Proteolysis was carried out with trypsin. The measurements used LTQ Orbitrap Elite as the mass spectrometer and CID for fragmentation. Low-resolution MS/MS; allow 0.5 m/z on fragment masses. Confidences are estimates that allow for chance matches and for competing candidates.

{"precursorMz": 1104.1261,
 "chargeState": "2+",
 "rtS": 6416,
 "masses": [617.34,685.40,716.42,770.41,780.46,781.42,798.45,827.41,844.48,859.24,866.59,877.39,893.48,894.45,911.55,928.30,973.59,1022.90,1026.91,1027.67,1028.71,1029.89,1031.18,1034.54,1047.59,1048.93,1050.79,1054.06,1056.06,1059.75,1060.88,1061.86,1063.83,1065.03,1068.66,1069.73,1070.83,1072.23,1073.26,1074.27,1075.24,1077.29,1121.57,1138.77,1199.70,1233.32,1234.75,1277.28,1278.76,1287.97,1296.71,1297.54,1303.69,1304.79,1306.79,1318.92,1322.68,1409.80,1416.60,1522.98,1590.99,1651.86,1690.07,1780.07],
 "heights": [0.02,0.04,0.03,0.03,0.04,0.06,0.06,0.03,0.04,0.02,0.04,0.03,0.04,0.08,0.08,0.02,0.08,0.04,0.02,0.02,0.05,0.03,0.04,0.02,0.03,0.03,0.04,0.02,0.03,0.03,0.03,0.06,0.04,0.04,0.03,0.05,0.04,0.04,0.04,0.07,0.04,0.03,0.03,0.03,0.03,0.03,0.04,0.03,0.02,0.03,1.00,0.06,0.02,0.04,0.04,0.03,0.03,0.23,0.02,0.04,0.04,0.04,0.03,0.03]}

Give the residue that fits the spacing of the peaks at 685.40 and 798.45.
Delta = 113.05; match: leucine or isoleucine (L/I) (residue mass 113.08).

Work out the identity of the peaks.
617.34 -> y6; 716.42 -> y7 +V; 844.48 -> y8 +Q; 973.59 -> y9 +E; 1199.70 -> y11 +LL; 1296.71 -> y12 +P; 1409.80 -> y13 +L; 1522.98 -> y14 +I; 1651.86 -> y15 +E; 1780.07 -> y16 +Q; 1047.59 -> y19^2 +SNI; 685.40 -> b6; 798.45 -> b7 +I; 911.55 -> b8 +L; 1121.57 -> b10 +PL; 1234.75 -> b11 +L; 1590.99 -> b14 +EQV; 1690.07 -> b15 +V; 827.41 -> y8-NH3; 1068.66 -> y10-H2O; 1278.76 -> y12-H2O; 780.46 -> b7-H2O; 781.42 -> b7-NH3; 893.48 -> b8-H2O; 894.45 -> b8-NH3; 770.41 -> a7; 1297.54 -> y12+i

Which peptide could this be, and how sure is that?
ISNIQEILPLLEQVVQSGAR (99%)

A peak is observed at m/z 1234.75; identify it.
mz=1234.75; ion=b11; description=the first 11 residues (ISNIQEILPLL), charge 1+

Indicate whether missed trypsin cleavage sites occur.
There are none.